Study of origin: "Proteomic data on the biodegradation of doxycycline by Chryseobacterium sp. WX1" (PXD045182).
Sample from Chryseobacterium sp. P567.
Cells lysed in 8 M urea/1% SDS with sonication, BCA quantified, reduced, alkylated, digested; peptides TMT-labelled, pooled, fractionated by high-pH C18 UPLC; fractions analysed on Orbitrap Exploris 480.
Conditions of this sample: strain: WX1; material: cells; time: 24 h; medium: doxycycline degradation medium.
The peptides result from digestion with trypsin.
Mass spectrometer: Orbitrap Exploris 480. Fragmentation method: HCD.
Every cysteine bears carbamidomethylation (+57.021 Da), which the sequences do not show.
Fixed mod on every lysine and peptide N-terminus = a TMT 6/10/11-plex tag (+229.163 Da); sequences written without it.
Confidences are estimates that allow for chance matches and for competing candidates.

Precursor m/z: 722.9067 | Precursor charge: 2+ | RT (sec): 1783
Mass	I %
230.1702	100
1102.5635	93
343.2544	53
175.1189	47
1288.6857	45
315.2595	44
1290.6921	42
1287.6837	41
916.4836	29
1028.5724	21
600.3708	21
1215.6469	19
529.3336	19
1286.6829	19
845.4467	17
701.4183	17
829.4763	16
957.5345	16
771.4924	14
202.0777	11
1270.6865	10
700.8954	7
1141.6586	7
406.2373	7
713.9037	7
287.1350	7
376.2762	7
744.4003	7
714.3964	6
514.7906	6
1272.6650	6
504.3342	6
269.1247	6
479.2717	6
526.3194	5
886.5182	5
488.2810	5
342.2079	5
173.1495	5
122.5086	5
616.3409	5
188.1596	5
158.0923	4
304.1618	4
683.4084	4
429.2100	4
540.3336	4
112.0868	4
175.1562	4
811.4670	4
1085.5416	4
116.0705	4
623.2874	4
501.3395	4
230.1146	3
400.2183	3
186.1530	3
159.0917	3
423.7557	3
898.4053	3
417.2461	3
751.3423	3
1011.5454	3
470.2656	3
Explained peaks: 175.1189 = y1 +R | 304.1618 = y2 +E | 417.2461 = y3 +I | 488.2810 = y4 +A | 616.3409 = y5 +Q | 744.4003 = y6 +Q | 845.4467 = y7 +T | 916.4836 = y8 +A | 1102.5635 = y9 +W | 343.2544 = b1 +I | 529.3336 = b2 +W | 600.3708 = b3 +A | 701.4183 = b4 +T | 829.4763 = b5 +Q | 957.5345 = b6 +Q | 1028.5724 = b7 +A | 1141.6586 = b8 +I | 158.0923 = y1-NH3 | 287.1350 = y2-NH3 | 400.2183 = y3-NH3 | 1085.5416 = y9-NH3 | 683.4084 = b4-H2O | 811.4670 = b5-H2O | 1011.5454 = b7-NH3 | 315.2595 = a1 | 501.3395 = a2 | 713.9037 = precursor-H2O++ | 714.3964 = precursor-NH3++ | 230.1146 = int(TQ) | 429.2100 = int(ATQQ) | 112.0868 = imm(R-NH3) | 159.0917 = imm(W) | 230.1702 = tag ion
Match: IWATQQAIER
Estimated confidence: confident
Other candidates: none found
Explained intensity: 65%
Bonds covered: 9 of 9
Order taken from the database: none